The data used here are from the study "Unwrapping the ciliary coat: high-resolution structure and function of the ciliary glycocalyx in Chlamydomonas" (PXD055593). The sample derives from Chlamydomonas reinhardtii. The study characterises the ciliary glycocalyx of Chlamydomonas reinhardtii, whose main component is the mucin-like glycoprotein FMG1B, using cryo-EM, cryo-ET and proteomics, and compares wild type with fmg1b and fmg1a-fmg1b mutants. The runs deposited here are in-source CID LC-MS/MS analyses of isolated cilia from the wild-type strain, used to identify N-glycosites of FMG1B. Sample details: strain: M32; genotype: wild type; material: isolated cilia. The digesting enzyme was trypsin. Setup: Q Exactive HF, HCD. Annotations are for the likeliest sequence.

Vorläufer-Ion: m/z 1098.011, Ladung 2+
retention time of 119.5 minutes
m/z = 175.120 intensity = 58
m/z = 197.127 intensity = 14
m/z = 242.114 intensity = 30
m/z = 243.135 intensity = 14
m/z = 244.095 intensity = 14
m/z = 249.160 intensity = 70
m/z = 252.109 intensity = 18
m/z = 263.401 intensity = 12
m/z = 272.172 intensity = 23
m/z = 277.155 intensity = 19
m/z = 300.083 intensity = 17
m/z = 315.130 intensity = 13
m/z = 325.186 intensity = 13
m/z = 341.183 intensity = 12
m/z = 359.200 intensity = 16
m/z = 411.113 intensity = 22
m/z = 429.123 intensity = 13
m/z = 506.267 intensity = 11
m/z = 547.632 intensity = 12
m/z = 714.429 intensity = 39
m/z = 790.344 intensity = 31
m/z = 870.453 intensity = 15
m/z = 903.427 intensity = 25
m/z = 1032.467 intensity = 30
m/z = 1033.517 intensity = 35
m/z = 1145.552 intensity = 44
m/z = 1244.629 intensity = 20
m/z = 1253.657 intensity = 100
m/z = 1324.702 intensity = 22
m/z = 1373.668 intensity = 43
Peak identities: 175.12 y1 | 790.34 y7 | 903.43 y8 | 1032.47 y9 | 1145.55 y10 | 1244.63 y11 | 1373.67 y12 | 277.16 b2 | 249.16 a2 | 243.14 LE internal | 244.10 NE internal
Rank 1: YLEDDSVEVLEINENNSGR (90%)
Modifications: none; Monoisotopic mass: 2194.0026 Da; Explained intensity: 46%; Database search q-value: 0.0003; Observed mass: 2194.007 Da; Termini: one end was not made by the enzyme